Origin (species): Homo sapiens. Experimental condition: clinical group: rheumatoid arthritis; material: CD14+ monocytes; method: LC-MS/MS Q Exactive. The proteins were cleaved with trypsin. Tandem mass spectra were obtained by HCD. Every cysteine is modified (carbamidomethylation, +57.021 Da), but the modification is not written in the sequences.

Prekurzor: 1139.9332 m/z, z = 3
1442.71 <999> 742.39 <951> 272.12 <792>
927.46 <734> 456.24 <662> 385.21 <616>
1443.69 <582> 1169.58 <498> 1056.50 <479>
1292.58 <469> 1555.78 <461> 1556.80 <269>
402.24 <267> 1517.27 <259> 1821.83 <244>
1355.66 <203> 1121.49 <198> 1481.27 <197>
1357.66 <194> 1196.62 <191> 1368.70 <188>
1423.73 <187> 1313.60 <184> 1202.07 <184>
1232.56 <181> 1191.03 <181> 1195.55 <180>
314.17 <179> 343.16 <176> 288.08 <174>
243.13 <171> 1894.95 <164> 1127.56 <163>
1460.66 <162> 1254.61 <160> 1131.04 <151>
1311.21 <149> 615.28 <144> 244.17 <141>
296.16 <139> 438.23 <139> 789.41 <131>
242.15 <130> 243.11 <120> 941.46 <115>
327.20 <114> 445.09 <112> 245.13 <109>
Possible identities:
1. AAELAVQNEVGLVDNPLKISWLEGQPQDAVGR with an M+1 precursor, 0.90
Theoretical neutral mass: 3415.7736 Da
Matched intensity: 59%
Bond coverage: 12 of 31
From protein: DnaJ homolog subfamily C member 17 (DNAJC17, Q9NVM6)
Taxon: Homo sapiens
Ion assignments:
243.11 → internal QN
243.13 → internal EL
272.12 → b3
296.16 → internal AEL-H2O
314.17 → internal AEL
343.16 → internal NEV
385.21 → b4
402.24 → y4
438.23 → b5-H2O
456.24 → b5
742.39 → y7
927.46 → y9
1056.50 → y10
1169.58 → y11
1196.62 → y22 2+
1355.66 → y12
1442.71 → y13
1481.27 → y27 2+
1555.78 → y14